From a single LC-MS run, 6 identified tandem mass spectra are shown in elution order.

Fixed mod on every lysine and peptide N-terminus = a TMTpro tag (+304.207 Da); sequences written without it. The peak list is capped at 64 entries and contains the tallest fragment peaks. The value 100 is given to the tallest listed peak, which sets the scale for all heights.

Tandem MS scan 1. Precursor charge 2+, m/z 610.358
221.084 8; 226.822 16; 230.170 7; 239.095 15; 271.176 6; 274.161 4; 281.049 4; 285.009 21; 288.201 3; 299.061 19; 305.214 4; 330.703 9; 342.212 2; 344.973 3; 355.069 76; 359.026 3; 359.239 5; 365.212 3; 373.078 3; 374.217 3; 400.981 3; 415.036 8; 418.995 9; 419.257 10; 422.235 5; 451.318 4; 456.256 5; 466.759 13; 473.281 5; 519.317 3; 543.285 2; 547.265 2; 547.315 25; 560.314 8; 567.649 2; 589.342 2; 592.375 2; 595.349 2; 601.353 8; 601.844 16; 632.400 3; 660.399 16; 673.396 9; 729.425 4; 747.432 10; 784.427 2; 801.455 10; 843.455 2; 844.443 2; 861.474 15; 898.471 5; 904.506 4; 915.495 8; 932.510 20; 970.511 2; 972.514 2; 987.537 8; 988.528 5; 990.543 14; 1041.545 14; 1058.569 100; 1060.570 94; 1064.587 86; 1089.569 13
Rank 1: NQLSNALR (almost certain, 99%)
Calculated monoisotopic mass: 1218.7005 Da
Bonds covered: 6 of 7
Source protein: Tetratricopeptide repeat protein (Bd0831, Q6MPL8)
Annotation:
221.084 8 (unassigned); 226.822 16 (unassigned); 230.170 7 (unassigned); 239.095 15 (unassigned); 271.176 6 (y2-NH3); 274.161 4 (unassigned); 281.049 4 (unassigned); 285.009 21 (unassigned); 288.201 3 (y2); 299.061 19 (unassigned); 305.214 4 (intact tag); 330.703 9 (unassigned); 342.212 2 (y3-NH3); 344.973 3 (unassigned); 355.069 76 (unassigned); 359.026 3 (unassigned); 359.239 5 (y3); 365.212 3 (unassigned); 373.078 3 (unassigned); 374.217 3 (unassigned); 400.981 3 (unassigned); 415.036 8 (unassigned); 418.995 9 (unassigned); 419.257 10 (b1); 422.235 5 (unassigned); 451.318 4 (unassigned); 456.256 5 (y4-NH3); 466.759 13 (unassigned); 473.281 5 (y4); 519.317 3 (a2); 543.285 2 (y5-NH3); 547.265 2 (unassigned); 547.315 25 (b2); 560.314 8 (y5); 567.649 2 (unassigned); 589.342 2 (unassigned); 592.375 2 (unassigned); 595.349 2 (unassigned); 601.353 8 (precursor-H2O++); 601.844 16 (precursor-NH3++); 632.400 3 (a3); 660.399 16 (b3); 673.396 9 (y6); 729.425 4 (b4-H2O); 747.432 10 (b4); 784.427 2 (y7-NH3); 801.455 10 (y7); 843.455 2 (b5-H2O); 844.443 2 (b5-NH3); 861.474 15 (b5); 898.471 5 (unassigned); 904.506 4 (unassigned); 915.495 8 (unassigned); 932.510 20 (b6); 970.511 2 (unassigned); 972.514 2 (unassigned); 987.537 8 (unassigned); 988.528 5 (unassigned); 990.543 14 (unassigned); 1041.545 14 (unassigned); 1058.569 100 (unassigned); 1060.570 94 (unassigned); 1064.587 86 (unassigned); 1089.569 13 (unassigned)

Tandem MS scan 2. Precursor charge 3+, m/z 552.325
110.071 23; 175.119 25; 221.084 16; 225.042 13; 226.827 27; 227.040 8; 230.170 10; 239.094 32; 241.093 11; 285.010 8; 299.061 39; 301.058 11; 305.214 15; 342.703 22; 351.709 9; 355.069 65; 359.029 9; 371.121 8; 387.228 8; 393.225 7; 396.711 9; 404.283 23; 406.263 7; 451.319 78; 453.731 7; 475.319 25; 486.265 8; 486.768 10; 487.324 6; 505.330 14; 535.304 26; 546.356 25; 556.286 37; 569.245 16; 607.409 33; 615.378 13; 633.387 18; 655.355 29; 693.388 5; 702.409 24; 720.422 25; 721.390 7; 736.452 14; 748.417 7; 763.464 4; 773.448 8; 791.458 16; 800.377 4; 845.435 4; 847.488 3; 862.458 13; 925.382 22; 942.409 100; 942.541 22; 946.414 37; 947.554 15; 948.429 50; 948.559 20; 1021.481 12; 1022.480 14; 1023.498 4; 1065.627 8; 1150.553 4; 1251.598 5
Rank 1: GLASSAQEGVK (almost certain, 99%)
Calculated monoisotopic mass: 1653.9547 Da
Bonds covered: 8 of 10
Source protein: Uncharacterized protein (Bd0076, Q6MRK2)
Annotation:
110.071 23 (unassigned); 175.119 25 (unassigned); 221.084 16 (unassigned); 225.042 13 (unassigned); 226.827 27 (unassigned); 227.040 8 (unassigned); 230.170 10 (unassigned); 239.094 32 (unassigned); 241.093 11 (unassigned); 285.010 8 (unassigned); 299.061 39 (unassigned); 301.058 11 (unassigned); 305.214 15 (intact tag); 342.703 22 (unassigned); 351.709 9 (unassigned); 355.069 65 (unassigned); 359.029 9 (unassigned); 371.121 8 (unassigned); 387.228 8 (unassigned); 393.225 7 (unassigned); 396.711 9 (unassigned); 404.283 23 (unassigned); 406.263 7 (unassigned); 451.319 78 (y1); 453.731 7 (unassigned); 475.319 25 (b2); 486.265 8 (unassigned); 486.768 10 (unassigned); 487.324 6 (unassigned); 505.330 14 (unassigned); 535.304 26 (unassigned); 546.356 25 (b3); 556.286 37 (unassigned); 569.245 16 (unassigned); 607.409 33 (y3); 615.378 13 (b4-H2O); 633.387 18 (b4); 655.355 29 (unassigned); 693.388 5 (unassigned); 702.409 24 (b5-H2O); 720.422 25 (b5); 721.390 7 (unassigned); 736.452 14 (y4); 748.417 7 (unassigned); 763.464 4 (a6); 773.448 8 (b6-H2O); 791.458 16 (b6); 800.377 4 (unassigned); 845.435 4 (unassigned); 847.488 3 (y5-NH3); 862.458 13 (unassigned); 925.382 22 (unassigned); 942.409 100 (unassigned); 942.541 22 (unassigned); 946.414 37 (unassigned); 947.554 15 (unassigned); 948.429 50 (unassigned); 948.559 20 (unassigned); 1021.481 12 (unassigned); 1022.480 14 (unassigned); 1023.498 4 (unassigned); 1065.627 8 (unassigned); 1150.553 4 (unassigned); 1251.598 5 (unassigned)

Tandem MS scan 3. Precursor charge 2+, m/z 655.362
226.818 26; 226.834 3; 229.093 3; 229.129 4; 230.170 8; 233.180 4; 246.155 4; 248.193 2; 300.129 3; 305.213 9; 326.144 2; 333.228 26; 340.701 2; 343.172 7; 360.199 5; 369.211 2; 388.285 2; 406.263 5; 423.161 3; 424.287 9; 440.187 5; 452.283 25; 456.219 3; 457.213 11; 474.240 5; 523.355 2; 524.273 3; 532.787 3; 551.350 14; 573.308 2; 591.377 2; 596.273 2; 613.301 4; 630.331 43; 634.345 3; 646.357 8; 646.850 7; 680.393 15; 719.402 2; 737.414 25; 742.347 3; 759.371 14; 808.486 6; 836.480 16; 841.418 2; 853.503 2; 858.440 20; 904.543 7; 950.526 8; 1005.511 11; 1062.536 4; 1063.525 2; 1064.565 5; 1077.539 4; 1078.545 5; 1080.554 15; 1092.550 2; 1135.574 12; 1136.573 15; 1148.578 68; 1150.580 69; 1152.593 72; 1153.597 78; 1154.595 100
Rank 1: FVEGVNNAR (almost certain, 99%)
Calculated monoisotopic mass: 1308.7111 Da
Bonds covered: 7 of 8
Source protein: Uncharacterized protein (Bd3558, Q6MHI4)
Annotation:
226.818 26 (unassigned); 226.834 3 (unassigned); 229.093 3 (unassigned); 229.129 4 (y2-NH3); 230.170 8 (unassigned); 233.180 4 (unassigned); 246.155 4 (y2); 248.193 2 (unassigned); 300.129 3 (int NNA); 305.213 9 (intact tag); 326.144 2 (unassigned); 333.228 26 (unassigned); 340.701 2 (unassigned); 343.172 7 (y3-NH3); 360.199 5 (y3); 369.211 2 (unassigned); 388.285 2 (unassigned); 406.263 5 (unassigned); 423.161 3 (unassigned); 424.287 9 (a1); 440.187 5 (unassigned); 452.283 25 (b1); 456.219 3 (unassigned); 457.213 11 (y4-NH3); 474.240 5 (y4); 523.355 2 (a2); 524.273 3 (unassigned); 532.787 3 (unassigned); 551.350 14 (b2); 573.308 2 (y5); 591.377 2 (unassigned); 596.273 2 (unassigned); 613.301 4 (y6-NH3); 630.331 43 (y6); 634.345 3 (unassigned); 646.357 8 (precursor-H2O++); 646.850 7 (precursor-NH3++); 680.393 15 (b3); 719.402 2 (b4-H2O); 737.414 25 (b4); 742.347 3 (y7-NH3); 759.371 14 (y7); 808.486 6 (a5); 836.480 16 (b5); 841.418 2 (y8-NH3); 853.503 2 (unassigned); 858.440 20 (y8); 904.543 7 (unassigned); 950.526 8 (b6); 1005.511 11 (unassigned); 1062.536 4 (unassigned); 1063.525 2 (unassigned); 1064.565 5 (b7); 1077.539 4 (unassigned); 1078.545 5 (unassigned); 1080.554 15 (unassigned); 1092.550 2 (unassigned); 1135.574 12 (unassigned); 1136.573 15 (unassigned); 1148.578 68 (unassigned); 1150.580 69 (unassigned); 1152.593 72 (unassigned); 1153.597 78 (unassigned); 1154.595 100 (unassigned)

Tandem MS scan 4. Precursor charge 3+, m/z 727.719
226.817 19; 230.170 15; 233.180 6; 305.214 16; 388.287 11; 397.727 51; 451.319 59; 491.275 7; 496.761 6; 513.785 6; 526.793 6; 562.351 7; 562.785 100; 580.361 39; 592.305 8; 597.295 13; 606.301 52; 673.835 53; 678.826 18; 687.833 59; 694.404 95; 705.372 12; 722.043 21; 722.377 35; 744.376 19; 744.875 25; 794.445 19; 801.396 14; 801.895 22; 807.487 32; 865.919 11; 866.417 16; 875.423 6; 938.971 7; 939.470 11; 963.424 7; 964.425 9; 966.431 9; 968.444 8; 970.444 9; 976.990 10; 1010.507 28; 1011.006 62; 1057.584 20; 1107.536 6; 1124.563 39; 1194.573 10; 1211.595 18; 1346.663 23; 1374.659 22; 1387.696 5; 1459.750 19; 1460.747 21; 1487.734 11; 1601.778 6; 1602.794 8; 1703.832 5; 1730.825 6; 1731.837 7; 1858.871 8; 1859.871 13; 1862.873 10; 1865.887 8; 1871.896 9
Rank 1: FRADNTDSYINEK (almost certain, 99%)
Calculated monoisotopic mass: 2180.1359 Da
Bonds covered: 7 of 12
Source protein: Glycine--tRNA ligase (glyQS, Q6MNT9)
Annotation:
226.817 19 (unassigned); 230.170 15 (unassigned); 233.180 6 (unassigned); 305.214 16 (intact tag); 388.287 11 (unassigned); 397.727 51 (b4++); 451.319 59 (y1); 491.275 7 (unassigned); 496.761 6 (b6-NH3++); 513.785 6 (unassigned); 526.793 6 (unassigned); 562.351 7 (y2-H2O); 562.785 100 (b7++); 580.361 39 (y2); 592.305 8 (unassigned); 597.295 13 (b8-H2O++); 606.301 52 (b8++); 673.835 53 (unassigned); 678.826 18 (b9-H2O++); 687.833 59 (b9++); 694.404 95 (y3); 705.372 12 (unassigned); 722.043 21 (precursor-NH3+++); 722.377 35 (precursor-NH3+++ M+1); 744.376 19 (b10++); 744.875 25 (b10++ M+1); 794.445 19 (b4); 801.396 14 (b11++); 801.895 22 (b11++ M+1); 807.487 32 (y4); 865.919 11 (b12++); 866.417 16 (b12++ M+1); 875.423 6 (unassigned); 938.971 7 (unassigned); 939.470 11 (unassigned); 963.424 7 (unassigned); 964.425 9 (unassigned); 966.431 9 (unassigned); 968.444 8 (unassigned); 970.444 9 (unassigned); 976.990 10 (unassigned); 1010.507 28 (unassigned); 1011.006 62 (unassigned); 1057.584 20 (y6); 1107.536 6 (b7-NH3); 1124.563 39 (b7); 1194.573 10 (b8-NH3); 1211.595 18 (b8); 1346.663 23 (a9); 1374.659 22 (b9); 1387.696 5 (y9); 1459.750 19 (a10); 1460.747 21 (a10 M+1); 1487.734 11 (b10); 1601.778 6 (b11); 1602.794 8 (b11 M+1); 1703.832 5 (unassigned); 1730.825 6 (b12); 1731.837 7 (b12 M+1); 1858.871 8 (unassigned); 1859.871 13 (unassigned); 1862.873 10 (unassigned); 1865.887 8 (unassigned); 1871.896 9 (unassigned)

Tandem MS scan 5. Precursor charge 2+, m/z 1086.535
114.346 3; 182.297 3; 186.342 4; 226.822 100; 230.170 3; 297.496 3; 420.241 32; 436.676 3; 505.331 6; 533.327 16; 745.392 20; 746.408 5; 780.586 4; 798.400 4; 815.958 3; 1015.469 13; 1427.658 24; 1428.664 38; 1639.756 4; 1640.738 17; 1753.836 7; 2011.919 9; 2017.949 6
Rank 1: DIPDPVTDSMSLYMGAR (highly likely, 90%)
Calculated monoisotopic mass: 2171.0563 Da
Bonds covered: 4 of 16
Source protein: SH3b domain-containing protein (Bd0886, Q6MPG8)
Annotation:
114.346 3 (unassigned); 182.297 3 (unassigned); 186.342 4 (unassigned); 226.822 100 (unassigned); 230.170 3 (unassigned); 297.496 3 (unassigned); 420.241 32 (b1); 436.676 3 (unassigned); 505.331 6 (a2); 533.327 16 (b2); 745.392 20 (b4); 746.408 5 (unassigned); 780.586 4 (unassigned); 798.400 4 (unassigned); 815.958 3 (unassigned); 1015.469 13 (y9); 1427.658 24 (y13); 1428.664 38 (y13 M+1); 1639.756 4 (y15); 1640.738 17 (unassigned); 1753.836 7 (unassigned); 2011.919 9 (unassigned); 2017.949 6 (unassigned)

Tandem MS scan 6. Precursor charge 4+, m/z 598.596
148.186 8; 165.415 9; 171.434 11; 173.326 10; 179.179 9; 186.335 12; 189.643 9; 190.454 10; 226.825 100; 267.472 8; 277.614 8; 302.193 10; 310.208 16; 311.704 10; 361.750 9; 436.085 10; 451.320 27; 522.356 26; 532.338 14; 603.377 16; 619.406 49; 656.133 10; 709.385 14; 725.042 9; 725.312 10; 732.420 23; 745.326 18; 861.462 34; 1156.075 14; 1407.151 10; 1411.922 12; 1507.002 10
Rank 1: GLGAEELQILESLDPAK (highly likely, 90%)
Calculated monoisotopic mass: 2390.3554 Da
Bonds covered: 7 of 16
Source protein: tRNA modification GTPase MnmE (mnmE, Q6MGL5)
Annotation:
148.186 8 (unassigned); 165.415 9 (unassigned); 171.434 11 (unassigned); 173.326 10 (unassigned); 179.179 9 (unassigned); 186.335 12 (unassigned); 189.643 9 (unassigned); 190.454 10 (unassigned); 226.825 100 (unassigned); 267.472 8 (unassigned); 277.614 8 (unassigned); 302.193 10 (unassigned); 310.208 16 (y3++); 311.704 10 (unassigned); 361.750 9 (unassigned); 436.085 10 (unassigned); 451.320 27 (y1); 522.356 26 (y2); 532.338 14 (b3); 603.377 16 (b4); 619.406 49 (y3); 656.133 10 (unassigned); 709.385 14 (unassigned); 725.042 9 (unassigned); 725.312 10 (unassigned); 732.420 23 (b5); 745.326 18 (unassigned); 861.462 34 (b6); 1156.075 14 (unassigned); 1407.151 10 (unassigned); 1411.922 12 (unassigned); 1507.002 10 (unassigned)

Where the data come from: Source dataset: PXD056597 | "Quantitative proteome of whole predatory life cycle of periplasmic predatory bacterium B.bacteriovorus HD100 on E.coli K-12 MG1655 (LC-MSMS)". Taxon: Bdellovibrio bacteriovorus HD100. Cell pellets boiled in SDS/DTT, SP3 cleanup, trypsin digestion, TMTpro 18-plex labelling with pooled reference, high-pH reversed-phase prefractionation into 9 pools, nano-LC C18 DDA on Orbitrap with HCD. The sample was digested using trypsin. Measurements were performed with Orbitrap Fusion Lumos as the instrument.